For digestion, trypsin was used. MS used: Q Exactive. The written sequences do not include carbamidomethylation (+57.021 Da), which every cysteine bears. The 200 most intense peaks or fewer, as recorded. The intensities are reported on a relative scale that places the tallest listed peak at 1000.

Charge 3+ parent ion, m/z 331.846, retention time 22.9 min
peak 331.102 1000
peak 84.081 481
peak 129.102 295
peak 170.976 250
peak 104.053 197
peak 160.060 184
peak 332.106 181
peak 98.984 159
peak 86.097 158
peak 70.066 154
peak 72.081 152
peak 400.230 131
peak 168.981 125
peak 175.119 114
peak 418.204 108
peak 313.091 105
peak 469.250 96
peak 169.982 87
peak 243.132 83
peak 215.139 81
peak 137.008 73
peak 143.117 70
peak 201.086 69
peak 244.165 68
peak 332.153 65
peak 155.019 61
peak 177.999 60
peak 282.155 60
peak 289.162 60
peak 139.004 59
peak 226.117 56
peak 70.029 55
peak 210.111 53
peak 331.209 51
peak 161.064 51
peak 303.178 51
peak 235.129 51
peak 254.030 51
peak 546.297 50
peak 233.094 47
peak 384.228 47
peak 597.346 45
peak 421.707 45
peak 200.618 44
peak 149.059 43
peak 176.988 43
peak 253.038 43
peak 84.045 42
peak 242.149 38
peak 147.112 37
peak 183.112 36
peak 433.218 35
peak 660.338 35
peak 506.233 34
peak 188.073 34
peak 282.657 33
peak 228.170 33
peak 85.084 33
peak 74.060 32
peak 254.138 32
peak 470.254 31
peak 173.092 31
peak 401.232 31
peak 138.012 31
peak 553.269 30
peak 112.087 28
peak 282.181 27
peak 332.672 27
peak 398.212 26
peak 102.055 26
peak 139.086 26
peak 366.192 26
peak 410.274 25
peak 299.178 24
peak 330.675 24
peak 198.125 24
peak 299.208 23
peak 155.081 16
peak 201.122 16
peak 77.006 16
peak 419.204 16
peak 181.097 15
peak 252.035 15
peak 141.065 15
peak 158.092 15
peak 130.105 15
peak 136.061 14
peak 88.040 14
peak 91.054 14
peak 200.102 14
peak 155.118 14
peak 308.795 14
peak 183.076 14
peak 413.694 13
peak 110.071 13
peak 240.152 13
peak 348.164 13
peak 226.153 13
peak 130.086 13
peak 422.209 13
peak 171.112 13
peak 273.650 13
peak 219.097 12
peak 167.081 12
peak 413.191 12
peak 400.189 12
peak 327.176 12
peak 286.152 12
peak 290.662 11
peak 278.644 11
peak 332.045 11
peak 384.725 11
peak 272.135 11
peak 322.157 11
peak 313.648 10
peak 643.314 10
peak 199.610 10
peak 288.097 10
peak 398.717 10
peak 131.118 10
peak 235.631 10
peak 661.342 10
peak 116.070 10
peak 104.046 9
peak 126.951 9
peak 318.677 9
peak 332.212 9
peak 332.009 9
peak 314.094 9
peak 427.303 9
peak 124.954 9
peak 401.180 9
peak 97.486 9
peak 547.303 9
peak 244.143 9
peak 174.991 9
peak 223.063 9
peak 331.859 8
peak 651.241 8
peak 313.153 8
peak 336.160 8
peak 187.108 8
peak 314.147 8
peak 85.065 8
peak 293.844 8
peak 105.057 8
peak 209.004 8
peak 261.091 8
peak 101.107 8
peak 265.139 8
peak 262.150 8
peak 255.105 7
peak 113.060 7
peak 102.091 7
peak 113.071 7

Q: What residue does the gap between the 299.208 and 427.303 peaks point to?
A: Spacing 128.095 -> lysine (K), residue mass 128.095.

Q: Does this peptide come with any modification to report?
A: Yes. Modification entry: phosphorylation on S5.

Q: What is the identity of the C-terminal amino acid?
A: R, arginine.

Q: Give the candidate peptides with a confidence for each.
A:
1) KAVKS(+79.97)PQR (prob. 99%)

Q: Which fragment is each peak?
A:
84.081 K-NH3 immonium
70.066 P immonium
72.081 V immonium
400.230 y3
175.119 y1
469.250 y4-H3PO4
303.178 y2
235.129 y4-H3PO4^2+
384.228 y7-H3PO4^2+
597.346 y5-H3PO4
200.618 y3^2+
84.045 Q-NH3 immonium
183.112 b2-NH3
433.218 y7^2+
85.084 K-NH3 immonium 13C
470.254 y4-H3PO4 13C
401.232 y3 13C
112.087 R-NH3 immonium
282.181 b3-NH3
410.274 b4-NH3
299.178 y5-H3PO4^2+
299.208 b3
201.122 y3^2+ 13C
158.092 y1-NH3
348.164 y5^2+
286.152 y2-NH3
235.631 y4-H3PO4^2+ 13C
427.303 b4
101.107 a1

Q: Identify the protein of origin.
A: Centriole, cilia and spindle associated protein (CCSAP, F6SB46, Macaca mulatta), residues 165 to 172 (other genes whose proteins hold it: 2).